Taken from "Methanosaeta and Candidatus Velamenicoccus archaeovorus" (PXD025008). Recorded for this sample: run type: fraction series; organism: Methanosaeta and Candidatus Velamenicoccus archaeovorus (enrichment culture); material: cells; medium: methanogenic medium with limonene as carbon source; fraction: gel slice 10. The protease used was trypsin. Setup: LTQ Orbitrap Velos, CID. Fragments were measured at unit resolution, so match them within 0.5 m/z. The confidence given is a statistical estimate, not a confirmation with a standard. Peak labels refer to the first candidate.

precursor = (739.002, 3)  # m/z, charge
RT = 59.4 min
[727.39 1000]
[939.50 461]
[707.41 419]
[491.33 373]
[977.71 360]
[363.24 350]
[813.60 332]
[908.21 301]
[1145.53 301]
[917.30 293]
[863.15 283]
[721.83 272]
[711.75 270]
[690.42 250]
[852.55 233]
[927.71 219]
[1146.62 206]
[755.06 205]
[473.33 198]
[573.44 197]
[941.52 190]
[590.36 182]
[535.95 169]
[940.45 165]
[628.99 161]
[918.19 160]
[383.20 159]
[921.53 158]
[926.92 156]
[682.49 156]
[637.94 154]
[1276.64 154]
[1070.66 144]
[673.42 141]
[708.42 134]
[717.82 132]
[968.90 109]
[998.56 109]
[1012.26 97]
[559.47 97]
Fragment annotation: y8+ (939.50), b8+ (707.41), y4+ (491.33), b19++ (977.71), y3+ (363.24), b16++ (813.60), y17-H2O++ (908.21), b12+ (1145.53), y17++ (917.30), b17++ (863.15), y12++ (711.75), b8-NH3+ (690.42), y7+ (852.55), b12+ isotope (1146.62), y13++ (755.06), y4-H2O+ (473.33), b12++ or y5-NH3+ (573.44), b10+ (941.52), y5+ (590.36), y9++ (535.95), y8+ isotope (940.45), y11-H2O++ (628.99), b4+ (383.20), y8-H2O+ (921.53), b18++ (926.92), b14++ (682.49), y11++ (637.94), b13+ (1276.64), y9+ or y20-H2O++ (1070.66), b14-H2O++ (673.42), b8+ isotope (708.42), b11+ (998.56)
Proposed sequence: GPNNPGGISFGFMSDM(ox)VQTSR (confidence 0.99)
Mods: oxidation on M16
Formula: C93H143N27O32S2
Calculated mass: 2213.9834 Da
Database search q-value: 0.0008
Observed mass: 2213.984 Da